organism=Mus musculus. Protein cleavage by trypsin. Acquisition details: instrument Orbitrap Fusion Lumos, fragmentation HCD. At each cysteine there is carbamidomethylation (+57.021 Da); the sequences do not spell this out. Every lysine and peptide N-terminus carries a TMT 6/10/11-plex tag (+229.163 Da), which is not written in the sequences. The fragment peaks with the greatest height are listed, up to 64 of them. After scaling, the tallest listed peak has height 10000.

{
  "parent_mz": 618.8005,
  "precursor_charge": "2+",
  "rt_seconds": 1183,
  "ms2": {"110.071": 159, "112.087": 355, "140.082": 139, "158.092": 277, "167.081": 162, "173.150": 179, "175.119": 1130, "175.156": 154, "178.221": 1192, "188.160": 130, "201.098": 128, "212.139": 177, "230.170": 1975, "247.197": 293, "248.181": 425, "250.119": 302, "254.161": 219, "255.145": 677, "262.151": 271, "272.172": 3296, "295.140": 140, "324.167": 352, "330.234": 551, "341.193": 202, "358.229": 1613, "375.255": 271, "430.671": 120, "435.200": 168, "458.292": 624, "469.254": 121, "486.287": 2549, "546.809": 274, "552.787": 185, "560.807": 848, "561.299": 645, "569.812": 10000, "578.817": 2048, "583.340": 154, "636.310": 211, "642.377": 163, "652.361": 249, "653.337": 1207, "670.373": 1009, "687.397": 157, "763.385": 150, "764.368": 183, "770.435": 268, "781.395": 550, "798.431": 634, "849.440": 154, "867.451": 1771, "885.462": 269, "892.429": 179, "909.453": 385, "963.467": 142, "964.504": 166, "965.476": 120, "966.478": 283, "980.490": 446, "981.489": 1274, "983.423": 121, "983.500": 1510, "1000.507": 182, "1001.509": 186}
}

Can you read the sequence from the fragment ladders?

The precursor m/z of 618.8005 at charge 2+ translates to a neutral mass of 1235.586 Da.

Beginning at a proton (1.007), read the b ions from the N-terminus:
b1 358.229: +357.222 = Q with the terminal +229.16
b2 486.287: +128.058 = Q
b3 583.340: +97.053 = P
b4 670.373: +87.033 = S
b5 798.431: +128.058 = Q
From the final b ion to the whole peptide (MH+ minus water): 420.15 = a gap, not read here

That gives QQPSQ[gap 420.15]; these steps do not settle the rest.

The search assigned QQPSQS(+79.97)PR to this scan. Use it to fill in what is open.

- S(+79.97)PR: calculated 420.152, observed 420.15
The peptide's calculated mass is 1235.586 Da.

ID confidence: 99%
Peak identities: 175.119: y1 | 272.172: y2 | 358.229: b1 | 486.287: b2 | 583.340: b3 | 670.373: b4 | 798.431: b5 | 158.092: y1-NH3 | 254.161: y2-H2O | 255.145: y2-NH3 | 341.193: y3-H3PO4 | 652.361: b4-H2O | 867.451: b6-H3PO4 | 964.504: b7-H3PO4 | 330.234: a1 | 458.292: a2 | 642.377: a4 | 770.435: a5 | 569.812: parent-H3PO4²⁺ | 112.087: Imm-R-NH3 | 230.170: whole tag